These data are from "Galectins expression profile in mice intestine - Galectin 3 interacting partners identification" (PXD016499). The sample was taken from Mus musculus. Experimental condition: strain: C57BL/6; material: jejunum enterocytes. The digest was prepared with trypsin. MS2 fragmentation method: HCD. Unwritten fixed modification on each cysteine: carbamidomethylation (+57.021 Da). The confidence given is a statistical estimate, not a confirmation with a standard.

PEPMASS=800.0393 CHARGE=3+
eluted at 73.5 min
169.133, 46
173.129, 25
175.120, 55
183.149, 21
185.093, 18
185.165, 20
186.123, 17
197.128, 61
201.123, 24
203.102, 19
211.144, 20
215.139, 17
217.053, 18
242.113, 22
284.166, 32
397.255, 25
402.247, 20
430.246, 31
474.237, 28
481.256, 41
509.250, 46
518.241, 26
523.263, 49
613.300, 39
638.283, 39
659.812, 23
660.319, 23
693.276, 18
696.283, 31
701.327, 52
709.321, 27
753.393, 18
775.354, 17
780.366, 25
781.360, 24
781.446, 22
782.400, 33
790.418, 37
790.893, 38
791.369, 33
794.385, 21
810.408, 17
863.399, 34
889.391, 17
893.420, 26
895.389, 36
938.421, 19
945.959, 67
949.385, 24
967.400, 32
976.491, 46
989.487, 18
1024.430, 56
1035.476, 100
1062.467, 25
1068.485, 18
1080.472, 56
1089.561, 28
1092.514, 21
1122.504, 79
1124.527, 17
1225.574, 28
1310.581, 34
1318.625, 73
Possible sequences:
1. GPPEEDAPSSLPVSPYESEPWK, probable
Modifications: none
Monoisotopic mass: 2397.1012 Da
Mass error: -2.2 ppm
Share of listed intensity explained: 28%
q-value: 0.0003
Source protein: Small ribosomal subunit protein mS40 (Mrps18b, Q99N84)
Location: 34-55
Observed mass: 2397.096 Da
Peak labels:
169.133, 46 = unknown
173.129, 25 = unknown
175.120, 55 = unknown
183.149, 21 = unknown
185.093, 18 = unknown
185.165, 20 = unknown
186.123, 17 = unknown
197.128, 61 = unknown
201.123, 24 = unknown
203.102, 19 = unknown
211.144, 20 = unknown
215.139, 17 = unknown
217.053, 18 = unknown
242.113, 22 = unknown
284.166, 32 = unknown
397.255, 25 = unknown
402.247, 20 = unknown
430.246, 31 = y(3)
474.237, 28 = unknown
481.256, 41 = unknown
509.250, 46 = unknown
518.241, 26 = y(8)²⁺
523.263, 49 = unknown
613.300, 39 = unknown
638.283, 39 = unknown
659.812, 23 = y(11)²⁺
660.319, 23 = y(11)²⁺+i
693.276, 18 = unknown
696.283, 31 = b(7)
701.327, 52 = unknown
709.321, 27 = unknown
753.393, 18 = unknown
775.354, 17 = y(6)
780.366, 25 = unknown
781.360, 24 = unknown
781.446, 22 = unknown
782.400, 33 = unknown
790.418, 37 = unknown
790.893, 38 = unknown
791.369, 33 = unknown
794.385, 21 = y(14)-H2O²⁺
810.408, 17 = unknown
863.399, 34 = unknown
889.391, 17 = unknown
893.420, 26 = unknown
895.389, 36 = unknown
938.421, 19 = y(7)
945.959, 67 = unknown
949.385, 24 = b(10)-H2O
967.400, 32 = b(10)
976.491, 46 = unknown
989.487, 18 = unknown
1024.430, 56 = unknown
1035.476, 100 = y(8)
1062.467, 25 = b(11)-H2O
1068.485, 18 = unknown
1080.472, 56 = b(11)
1089.561, 28 = unknown
1092.514, 21 = unknown
1122.504, 79 = y(9)
1124.527, 17 = unknown
1225.574, 28 = unknown
1310.581, 34 = unknown
1318.625, 73 = y(11)